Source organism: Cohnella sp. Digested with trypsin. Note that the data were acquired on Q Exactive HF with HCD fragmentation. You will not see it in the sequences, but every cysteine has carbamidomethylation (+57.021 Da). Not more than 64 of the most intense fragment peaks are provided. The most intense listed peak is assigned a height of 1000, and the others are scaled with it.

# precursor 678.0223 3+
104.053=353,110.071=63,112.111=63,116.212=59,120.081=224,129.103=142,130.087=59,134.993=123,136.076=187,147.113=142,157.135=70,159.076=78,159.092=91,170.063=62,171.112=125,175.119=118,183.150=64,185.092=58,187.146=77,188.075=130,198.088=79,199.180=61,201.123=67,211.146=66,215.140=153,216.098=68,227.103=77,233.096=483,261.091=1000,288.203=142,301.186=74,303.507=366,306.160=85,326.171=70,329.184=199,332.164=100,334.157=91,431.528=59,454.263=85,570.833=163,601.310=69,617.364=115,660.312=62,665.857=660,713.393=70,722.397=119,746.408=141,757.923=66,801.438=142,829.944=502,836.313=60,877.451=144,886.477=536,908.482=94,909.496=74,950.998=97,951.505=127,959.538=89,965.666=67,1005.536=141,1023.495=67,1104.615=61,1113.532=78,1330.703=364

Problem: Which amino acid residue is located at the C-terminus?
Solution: The residue is arginine (R).

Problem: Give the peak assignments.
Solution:
261.091,b2
886.477,y16++
829.944,y15++
233.096,a2
104.053,immonium M
329.184,int IGSA
288.203,y2
801.438,y14++
746.408,y6
951.505,y17++ isotope
722.397,y12++
175.119,y1
617.364,y5
950.998,y17++
198.088,int GSA-H2O
326.171,int PLD
713.393,y12-H2O++
216.098,int GSA
757.923,y13++

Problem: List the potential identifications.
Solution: MEIGSAMPLDKIESIEIR
Chance of being right: 0.99
Other possibilities: none

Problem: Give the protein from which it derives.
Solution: Cell shape-determining protein MreB (mreB, A0A3D9KP59, Cohnella phaseoli), residues 213 to 230.

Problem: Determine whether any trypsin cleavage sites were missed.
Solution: Yes; the enzyme missed 1, after K11.